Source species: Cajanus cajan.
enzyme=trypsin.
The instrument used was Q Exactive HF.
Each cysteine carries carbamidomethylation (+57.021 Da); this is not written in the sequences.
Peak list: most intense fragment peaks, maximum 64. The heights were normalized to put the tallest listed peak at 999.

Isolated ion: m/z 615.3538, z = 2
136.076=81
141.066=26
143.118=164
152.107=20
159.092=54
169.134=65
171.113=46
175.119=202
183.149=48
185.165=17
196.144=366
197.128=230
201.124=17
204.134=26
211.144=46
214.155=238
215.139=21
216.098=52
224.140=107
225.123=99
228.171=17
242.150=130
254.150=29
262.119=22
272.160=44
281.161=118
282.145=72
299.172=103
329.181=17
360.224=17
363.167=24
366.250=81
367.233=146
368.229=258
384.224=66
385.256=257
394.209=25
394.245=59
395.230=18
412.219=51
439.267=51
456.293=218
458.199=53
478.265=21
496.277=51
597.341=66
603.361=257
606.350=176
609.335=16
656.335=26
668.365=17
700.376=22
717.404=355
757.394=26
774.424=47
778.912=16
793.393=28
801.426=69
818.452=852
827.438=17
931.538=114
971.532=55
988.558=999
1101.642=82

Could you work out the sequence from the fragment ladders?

Precursor record: m/z 615.3538 | charge 2+ | neutral mass 1228.693 Da.

The y ions, taken from the C-terminus, build up from water plus a proton (19.018):
y1 175.119: +156.101 = R
y3 385.256: +210.137 = a gap that may be L/I + P (this step gives no order)
y4 456.293: +71.037 = A
y5 603.361: +147.068 = F
y6 717.404: +114.043 = N
y7 818.452: +101.048 = T
y8 931.538: +113.086 = L/I
y9 988.558: +57.020 = G
y10 1101.642: +113.084 = L/I
The last y ion falls 128.06 short of MH+, which corresponds to Q

The b ions, taken from the N-terminus, build up from a proton (1.007):
b2 242.150: +241.143 = a gap that may be L/I + Q (this step gives no order)
b3 299.172: +57.022 = G

Putting the steps together: QLGLTNFA[gap 210.137]R. This is not a full sequence. I and L are not distinguished.

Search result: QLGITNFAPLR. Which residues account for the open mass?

- PL: calculated 210.137, observed 210.137
Calculated mass 1228.693 Da; observed 1228.693 Da.

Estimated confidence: very high
Labelled peaks:
ion	m/z
int LG-CO	143.118
int LG	171.113
y1	175.119
int PL-CO	183.149
int IT-H2O	197.128
int PL	211.144
a2	214.155
int IT	215.139
int TN	216.098
b2-H2O	224.140
b2-NH3	225.123
b2	242.150
int GIT-H2O	254.150
int NF	262.119
int GIT	272.160
b3-H2O	281.161
b3-NH3	282.145
b3	299.172
int ITN	329.181
int TNF	363.167
y3-NH3	368.229
y3	385.256
b4-H2O	394.245
b4-NH3	395.230
y4-NH3	439.267
y4	456.293
b5-NH3	496.277
y5	603.361
prec-H2O^2	606.350
b6-H2O	609.335
y6-NH3	700.376
y6	717.404
b7-NH3	757.394
y7-NH3	801.426
y7	818.452
b8-H2O	827.438
y8	931.538
y9-NH3	971.532
y9	988.558
y10	1101.642